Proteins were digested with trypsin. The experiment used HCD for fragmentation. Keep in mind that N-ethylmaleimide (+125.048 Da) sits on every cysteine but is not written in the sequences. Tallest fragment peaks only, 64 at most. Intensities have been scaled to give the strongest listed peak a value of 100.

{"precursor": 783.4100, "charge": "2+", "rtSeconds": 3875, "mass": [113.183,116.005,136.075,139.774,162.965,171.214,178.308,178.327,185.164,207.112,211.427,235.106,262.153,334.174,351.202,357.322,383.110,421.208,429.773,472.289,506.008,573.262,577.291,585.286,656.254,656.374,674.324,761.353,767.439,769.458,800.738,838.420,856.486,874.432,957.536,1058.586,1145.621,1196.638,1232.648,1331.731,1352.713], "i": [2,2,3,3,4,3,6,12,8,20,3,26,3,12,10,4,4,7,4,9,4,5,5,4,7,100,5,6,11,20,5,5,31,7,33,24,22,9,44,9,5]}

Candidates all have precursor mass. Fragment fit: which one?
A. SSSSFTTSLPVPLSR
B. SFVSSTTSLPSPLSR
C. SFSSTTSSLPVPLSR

Answer: B
Matched fragment ions of the b and y series: 2 for A, 13 for B and 4 for C.

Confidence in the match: 99%
Assignments: {"207.112": "a2", "235.106": "b2", "262.153": "y2", "334.174": "b3", "421.208": "b4", "472.289": "y4", "656.374": "y6", "769.458": "y7", "856.486": "y8", "957.536": "y9", "1058.586": "y10", "1145.621": "y11", "1232.648": "y12", "1331.731": "y13"}